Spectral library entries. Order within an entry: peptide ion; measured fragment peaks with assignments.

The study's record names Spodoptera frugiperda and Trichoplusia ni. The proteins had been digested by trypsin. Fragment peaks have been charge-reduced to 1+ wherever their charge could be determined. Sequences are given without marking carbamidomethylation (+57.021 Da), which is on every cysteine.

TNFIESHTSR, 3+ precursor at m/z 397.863
(110.072, 27%) [immonium H]
(113.035, 6%)
(120.081, 57%) [immonium F]
(129.066, 21%)
(129.102, 35%)
(130.086, 20%)
(136.076, 12%)
(144.081, 100%)
(147.113, 20%)
(158.092, 3%) [y1-NH3]
(169.097, 3%)
(171.077, 9%)
(171.092, 6%)
(172.072, 3%)
(175.119, 16%) [y1]
(181.061, 5%)
(182.060, 7%)
(186.124, 3%)
(187.144, 16%)
(188.103, 3%) [a2]
(198.087, 3%) [b2-H2O]
(199.072, 8%) [b2-NH3]
(215.139, 9%) [internal-IE-CO]
(216.098, 18%) [b2]
(217.098, 6%)
(225.099, 9%) [internal-SH]
(233.165, 29%) [internal-FI-CO]
(234.124, 12%)
(235.084, 4%)
(237.123, 4%)
(240.135, 4%)
(241.627, 7%) [y4-H2O(2+)]
(243.133, 5%) [internal-IE]
(245.092, 12%)
(258.145, 10%)
(261.160, 5%) [internal-FI]
(262.151, 9%) [y2]
(280.105, 5%)
(300.134, 4%)
(318.150, 4%)
(330.182, 15%)
(336.130, 4%)
(363.199, 20%) [y3]
(389.241, 3%)
(413.218, 4%)
(500.258, 26%) [y4]
(569.273, 3%)
(569.279, 8%) [y5-H2O]
(576.204, 11%)
(587.290, 49%) [y5]
(640.201, 5%)
(680.302, 3%)
(680.308, 11%)
(689.288, 5%)
(698.321, 42%) [y6-H2O]
(716.332, 65%) [y6]
(727.400, 7%)
(810.495, 4%)
(818.328, 4%)
(829.417, 20%) [y7]
(925.524, 4%)
(964.439, 19%)
(1028.437, 3%)
(1088.584, 5%)
Posterior probability: 0.99

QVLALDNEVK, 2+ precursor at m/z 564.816
(110.072, 48%)
(120.081, 100%)
(129.066, 7%)
(129.102, 35%) [y1-H2O]
(130.087, 24%) [y1-NH3]
(131.082, 21%)
(136.076, 72%)
(143.118, 8%)
(147.113, 36%) [y1]
(155.082, 9%)
(155.118, 7%)
(156.076, 6%)
(157.134, 16%)
(158.092, 13%)
(159.077, 18%)
(173.092, 13%)
(175.119, 42%)
(181.061, 6%)
(182.129, 30%)
(183.113, 34%)
(185.129, 13%)
(185.165, 9%)
(186.087, 7%)
(187.144, 6%)
(189.070, 7%)
(199.071, 6%)
(200.139, 43%) [a2]
(201.124, 7%)
(207.113, 10%)
(210.124, 17%) [b2-H2O]
(212.103, 9%)
(215.139, 6%)
(217.081, 7%)
(221.091, 8%)
(228.135, 12%) [b2]
(229.117, 6%)
(235.109, 7%)
(244.093, 6%)
(244.166, 6%)
(246.181, 14%) [y2]
(253.130, 8%)
(271.174, 11%)
(288.203, 7%)
(306.145, 7%)
(317.218, 7%)
(324.192, 19%) [b3-NH3]
(347.229, 7%)
(359.119, 9%) [internal-DNE]
(359.240, 6%)
(489.269, 12%) [y4]
(542.308, 6%)
(561.212, 6%)
(578.236, 20%)
(604.294, 15%) [y5]
(677.316, 6%)
(717.383, 17%) [y6]
(734.329, 26%)
(777.400, 11%)
(788.415, 20%) [y7]
(821.359, 37%)
(865.444, 8%) [b8-H2O]
(901.499, 21%) [y8]
(910.476, 8%)
(969.431, 8%)
Posterior probability: 0.99

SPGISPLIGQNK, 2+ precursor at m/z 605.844
(110.072, 30%)
(115.087, 5%)
(120.081, 25%)
(129.102, 44%) [y1-H2O]
(130.087, 13%) [y1-NH3]
(136.076, 65%)
(143.118, 18%) [internal-GI-CO]
(147.113, 21%) [y1]
(155.082, 28%) [internal-PG]
(157.097, 54%) [a2]
(169.097, 8%)
(171.113, 7%) [internal-GI]
(173.129, 8%) [internal-IS-CO]
(175.119, 30%)
(183.149, 10%) [internal-PL-CO]
(185.092, 44%) [b2]
(185.165, 9%)
(186.086, 6%) [internal-GQ]
(201.124, 13%) [internal-IS]
(211.144, 13%) [internal-PL]
(223.108, 8%)
(224.103, 17%) [b3-H2O]
(226.119, 12%)
(228.134, 6%)
(230.081, 5%)
(240.135, 5%) [internal-GIS-H2O]
(240.171, 9%)
(242.114, 100%) [b3]
(244.130, 8%) [y2-NH3]
(258.145, 8%) [internal-GIS]
(261.156, 20%) [y2]
(268.166, 16%) [internal-PGI]
(286.119, 17%)
(298.175, 24%) [internal-ISP]
(314.113, 7%)
(324.228, 5%) [internal-PLI]
(327.203, 47%) [a4]
(337.186, 15%) [b4-H2O]
(355.198, 22%) [b4]
(372.188, 6%) [y3-NH3]
(391.234, 8%)
(411.261, 9%) [internal-ISPL]
(429.210, 6%) [y4-NH3]
(441.248, 6%)
(442.230, 5%) [b5]
(446.236, 57%) [y4]
(491.260, 6%)
(509.309, 5%) [internal-PLIGQ]
(559.321, 29%) [y5]
(580.273, 5%)
(596.345, 6%)
(672.406, 11%) [y6]
(712.455, 8%)
(752.431, 8%) [y7-NH3]
(769.457, 74%) [y7]
(839.472, 7%)
(856.489, 67%) [y8]
(881.491, 8%)
(920.491, 6%)
(969.583, 6%)
(1026.597, 24%) [y10]
(1123.659, 6%)
(1149.462, 7%)
(1260.500, 7%)
Posterior probability: 0.99

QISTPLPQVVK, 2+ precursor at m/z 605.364
(110.072, 25%)
(115.087, 8%)
(120.081, 100%)
(129.066, 15%)
(129.102, 21%) [y1-H2O]
(130.086, 16%) [y1-NH3]
(136.076, 30%)
(138.055, 23%)
(141.066, 6%)
(143.082, 9%)
(147.113, 26%) [y1]
(169.134, 15%)
(171.077, 12%)
(171.113, 6%)
(174.055, 13%)
(175.119, 14%)
(183.113, 7%)
(183.149, 15%)
(185.092, 10%)
(191.118, 9%)
(196.145, 30%)
(197.129, 36%)
(200.139, 7%)
(201.124, 8%)
(202.052, 9%)
(204.135, 6%)
(211.144, 8%)
(213.087, 18%)
(214.155, 49%) [a2]
(217.098, 22%)
(219.080, 8%)
(224.139, 10%) [b2-H2O]
(225.123, 7%) [b2-NH3]
(226.119, 22%)
(242.150, 8%) [b2]
(245.093, 12%)
(246.156, 10%)
(246.182, 6%) [y2]
(262.119, 10%)
(311.172, 6%) [b3-H2O]
(312.154, 15%) [b3-NH3]
(319.163, 7%)
(325.188, 30%) [internal-PQV]
(332.160, 6%)
(345.250, 6%) [y3]
(388.255, 6%)
(395.192, 7%)
(424.256, 13%) [internal-PQVV]
(462.231, 6%)
(475.287, 6%)
(535.324, 9%) [internal-PLPQV]
(570.361, 59%) [y5]
(622.358, 7%) [b6-H2O]
(638.353, 13%)
(716.434, 6%)
(737.421, 8%) [b7]
(768.341, 8%)
(780.498, 32%) [y7]
(795.362, 6%)
(852.447, 12%)
(865.401, 6%)
(949.498, 17%)
(968.578, 17%) [y9]
(984.575, 14%)
Posterior probability: 0.99

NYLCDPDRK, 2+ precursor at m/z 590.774
(110.072, 11%)
(112.087, 4%) [immonium R-NH3]
(120.081, 6%)
(129.103, 21%) [y1-H2O]
(130.087, 8%) [y1-NH3]
(131.118, 4%)
(133.043, 6%) [immonium C(cam)]
(136.076, 54%) [immonium Y]
(142.123, 5%)
(146.060, 11%)
(147.113, 11%) [y1]
(158.101, 10%)
(169.134, 21%)
(173.129, 4%)
(175.119, 27%)
(187.144, 8%)
(191.082, 5%)
(197.129, 9%)
(202.082, 9%)
(203.121, 24%)
(205.117, 4%)
(215.139, 4%)
(226.119, 15%)
(231.116, 4%)
(232.141, 4%)
(233.092, 17%)
(244.166, 19%)
(249.160, 8%)
(250.119, 100%) [a2]
(261.087, 6%) [b2-NH3]
(261.155, 4%)
(276.065, 5%) [internal-CD]
(278.114, 28%) [b2]
(303.214, 23%) [y2]
(369.192, 7%)
(370.204, 5%)
(373.187, 5%) [b3-H2O]
(374.170, 4%) [b3-NH3]
(387.200, 29%)
(389.150, 4%) [internal-LCD]
(391.199, 19%) [b3]
(422.241, 5%)
(452.232, 8%)
(461.247, 6%)
(497.289, 4%) [y4-H2O]
(498.268, 7%) [y4-NH3]
(514.275, 4%)
(515.294, 88%) [y4]
(585.278, 7%)
(630.322, 10%) [y5]
(650.273, 4%)
(662.256, 9%)
(674.359, 9%)
(773.324, 5%) [y6-NH3]
(775.341, 10%)
(790.352, 35%) [y6]
(847.407, 6%)
(867.425, 5%)
(900.437, 6%)
(903.435, 32%) [y7]
(913.415, 4%)
(947.455, 5%)
(948.458, 17%)
(984.512, 6%)
Posterior probability: 0.99

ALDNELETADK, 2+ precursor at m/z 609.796
(110.072, 16%)
(120.081, 13%)
(127.087, 4%)
(129.066, 5%)
(129.103, 31%) [y1-H2O]
(130.087, 10%) [y1-NH3]
(136.076, 16%)
(141.066, 4%)
(147.113, 19%) [y1]
(155.082, 4%)
(157.134, 100%) [a2]
(159.113, 4%)
(171.113, 5%)
(173.129, 9%)
(175.119, 14%)
(183.113, 3%)
(185.093, 3%)
(185.129, 29%) [b2]
(199.181, 14%)
(201.124, 8%) [internal-LD-CO]
(213.087, 4%)
(215.139, 8%) [internal-EL-CO]
(226.119, 7%)
(227.176, 4%)
(229.118, 7%) [internal-LD]
(229.154, 5%)
(230.077, 9%) [internal-DN]
(232.141, 3%)
(240.098, 7%)
(243.134, 8%) [internal-EL]
(244.093, 6%) [internal-NE]
(244.130, 4%) [y2-H2O]
(257.139, 5%)
(258.109, 8%)
(262.139, 19%) [y2]
(285.134, 5%)
(300.156, 6%) [b3]
(326.168, 3%)
(333.177, 14%) [y3]
(342.093, 6%)
(357.177, 4%) [internal-NEL]
(359.120, 15%) [internal-DNE]
(390.208, 6%)
(427.182, 5%)
(434.225, 30%) [y4]
(472.204, 5%) [internal-LDNE]
(498.223, 3%)
(526.301, 5%)
(545.258, 10%) [y5-H2O]
(563.268, 20%) [y5]
(676.350, 23%) [y6]
(729.390, 17%)
(748.363, 3%)
(787.382, 4%) [y7-H2O]
(805.395, 11%) [y7]
(816.369, 6%)
(857.488, 5%)
(919.437, 13%) [y8]
(929.526, 5%)
(1017.438, 7%) [y9-NH3]
(1034.465, 29%) [y9]
(1075.589, 5%)
(1105.485, 4%)
(1220.639, 21%)
Posterior probability: 0.99